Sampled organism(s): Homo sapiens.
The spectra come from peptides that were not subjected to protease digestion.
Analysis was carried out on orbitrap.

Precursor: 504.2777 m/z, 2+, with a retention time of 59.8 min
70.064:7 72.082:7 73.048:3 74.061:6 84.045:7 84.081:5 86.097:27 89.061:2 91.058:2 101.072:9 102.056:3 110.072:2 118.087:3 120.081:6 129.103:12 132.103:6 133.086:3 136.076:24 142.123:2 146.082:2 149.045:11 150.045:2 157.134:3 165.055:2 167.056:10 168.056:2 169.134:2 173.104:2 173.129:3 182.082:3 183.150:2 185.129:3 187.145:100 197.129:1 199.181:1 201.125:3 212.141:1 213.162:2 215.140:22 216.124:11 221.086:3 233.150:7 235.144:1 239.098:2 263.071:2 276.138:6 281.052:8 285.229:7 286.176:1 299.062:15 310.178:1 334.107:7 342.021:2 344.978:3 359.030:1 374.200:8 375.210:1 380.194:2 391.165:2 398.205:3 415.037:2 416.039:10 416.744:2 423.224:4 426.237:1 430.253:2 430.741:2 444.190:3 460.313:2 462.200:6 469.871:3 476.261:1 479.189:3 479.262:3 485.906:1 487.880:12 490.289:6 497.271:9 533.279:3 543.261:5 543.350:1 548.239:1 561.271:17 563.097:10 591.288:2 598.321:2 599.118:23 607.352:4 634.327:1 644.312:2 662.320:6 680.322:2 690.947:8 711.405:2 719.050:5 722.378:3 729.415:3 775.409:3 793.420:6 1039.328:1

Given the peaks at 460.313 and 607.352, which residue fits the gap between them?
The difference is 147.039, which corresponds to methionine (M) with oxidation, residue mass 147.035.

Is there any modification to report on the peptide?
Yes. What should be reported: oxidation on M5.

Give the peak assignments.
72.082 is immonium V, 74.061 is a1, 84.081 is immonium K-NH3, 86.097 is immonium L/I, 132.103 is y1, 187.145 is a2, 197.129 is b2-H2O, 215.140 is b2, 233.150 is y2, 286.176 is b3, 334.107 is ADM(ox) internal, 375.210 is M(ox)KV internal, 391.165 is DM(ox)K internal, 460.313 is y4, 462.200 is ADM(ox)K internal, 543.350 is y5-CH4SO, 548.239 is b5, 607.352 is y5, 711.405 is b7-CH4SO, 722.378 is y6, 729.415 is y7-CH4SO, 775.409 is b7, 793.420 is y7

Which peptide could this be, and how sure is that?
TLADM(ox)KVTL, 99%